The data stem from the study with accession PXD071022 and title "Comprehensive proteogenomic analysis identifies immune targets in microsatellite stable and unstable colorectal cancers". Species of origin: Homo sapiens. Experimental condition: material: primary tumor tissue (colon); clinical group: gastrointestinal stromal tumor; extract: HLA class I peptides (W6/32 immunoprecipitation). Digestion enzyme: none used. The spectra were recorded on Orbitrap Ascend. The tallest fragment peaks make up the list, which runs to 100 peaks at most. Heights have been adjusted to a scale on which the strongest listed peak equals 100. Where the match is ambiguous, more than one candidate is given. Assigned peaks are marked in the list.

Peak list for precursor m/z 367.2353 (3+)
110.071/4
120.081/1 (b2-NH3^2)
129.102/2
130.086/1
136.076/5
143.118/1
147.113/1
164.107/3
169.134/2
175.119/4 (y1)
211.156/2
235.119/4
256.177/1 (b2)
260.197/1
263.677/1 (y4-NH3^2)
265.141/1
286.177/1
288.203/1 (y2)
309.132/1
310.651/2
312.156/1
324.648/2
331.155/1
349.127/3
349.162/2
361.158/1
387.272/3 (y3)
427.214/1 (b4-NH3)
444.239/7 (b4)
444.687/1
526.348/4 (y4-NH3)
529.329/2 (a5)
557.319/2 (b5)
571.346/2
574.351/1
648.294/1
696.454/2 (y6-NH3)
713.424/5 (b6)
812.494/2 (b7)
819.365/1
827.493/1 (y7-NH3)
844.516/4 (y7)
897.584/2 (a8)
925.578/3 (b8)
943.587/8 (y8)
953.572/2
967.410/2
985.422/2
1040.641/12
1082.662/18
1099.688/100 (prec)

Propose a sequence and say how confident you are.
RVMGIRVLR
P(correct): 99%

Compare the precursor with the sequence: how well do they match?
We calculate m/z 367.2342, so the error is +3.0 ppm.

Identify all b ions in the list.
b2, b4, b5, b6, b7 and b8.

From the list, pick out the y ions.
y1, y2, y3, y7 and y8.

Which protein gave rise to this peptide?
Exostosin-like 2 (EXTL2, Q9UBQ6), residues 12 to 20.